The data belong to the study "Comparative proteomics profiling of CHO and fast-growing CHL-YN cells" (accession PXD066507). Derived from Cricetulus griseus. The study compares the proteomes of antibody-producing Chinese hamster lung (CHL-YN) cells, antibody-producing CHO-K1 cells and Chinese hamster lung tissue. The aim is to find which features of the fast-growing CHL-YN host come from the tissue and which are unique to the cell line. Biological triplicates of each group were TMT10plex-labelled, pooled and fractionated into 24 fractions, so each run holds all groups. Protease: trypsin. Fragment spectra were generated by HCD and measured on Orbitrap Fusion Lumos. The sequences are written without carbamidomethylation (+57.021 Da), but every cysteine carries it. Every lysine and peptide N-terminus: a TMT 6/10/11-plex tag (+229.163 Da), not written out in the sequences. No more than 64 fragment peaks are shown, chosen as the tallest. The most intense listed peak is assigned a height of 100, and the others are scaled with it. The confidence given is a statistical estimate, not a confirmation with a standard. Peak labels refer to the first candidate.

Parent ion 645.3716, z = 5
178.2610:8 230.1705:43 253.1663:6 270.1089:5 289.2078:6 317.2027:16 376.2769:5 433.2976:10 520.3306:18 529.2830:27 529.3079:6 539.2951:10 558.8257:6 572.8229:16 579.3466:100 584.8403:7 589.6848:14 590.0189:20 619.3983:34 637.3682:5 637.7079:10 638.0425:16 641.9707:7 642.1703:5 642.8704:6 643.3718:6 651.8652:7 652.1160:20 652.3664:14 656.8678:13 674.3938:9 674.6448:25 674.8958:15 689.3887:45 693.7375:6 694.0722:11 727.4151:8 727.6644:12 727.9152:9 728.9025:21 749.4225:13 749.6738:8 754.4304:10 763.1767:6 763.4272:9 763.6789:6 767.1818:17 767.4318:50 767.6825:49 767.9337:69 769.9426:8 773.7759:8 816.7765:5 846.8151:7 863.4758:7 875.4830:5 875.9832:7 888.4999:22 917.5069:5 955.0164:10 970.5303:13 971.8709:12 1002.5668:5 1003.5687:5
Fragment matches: 376.2769 y1, 433.2976 y2, 520.3306 y3, 619.3983 y4, 888.4999 y7, 579.3466 y9²⁺, 728.9025 y12²⁺, 637.7079 y14³⁺, 693.7375 y16³⁺, 317.2027 b1, 529.2830 b3, 529.3079 b6²⁺, 572.8229 b7²⁺, 656.8678 b9²⁺, 589.6848 b11³⁺, 689.3887 b14³⁺, 289.2078 a1, 641.9707 precursor-NH3⁵⁺, 270.1089 int(PDG), 754.4304 int(PKPSD), 230.1705 whole tag, 590.0189 b11³⁺ M+1, 638.0425 y14³⁺ M+1, 642.1703 precursor-NH3⁵⁺ M+1, 694.0722 y16³⁺ M+1
Rank 1: SPDGNKSPAPKPSDLRPGDVSGK - firm
Molecular formula: C129[13C]16H240N34[15N]4O43
Theoretical neutral mass: 3221.8180 Da
Error: +1.1 ppm
Bonds covered: 12 of 22
Precursor neutral mass: 3221.822 Da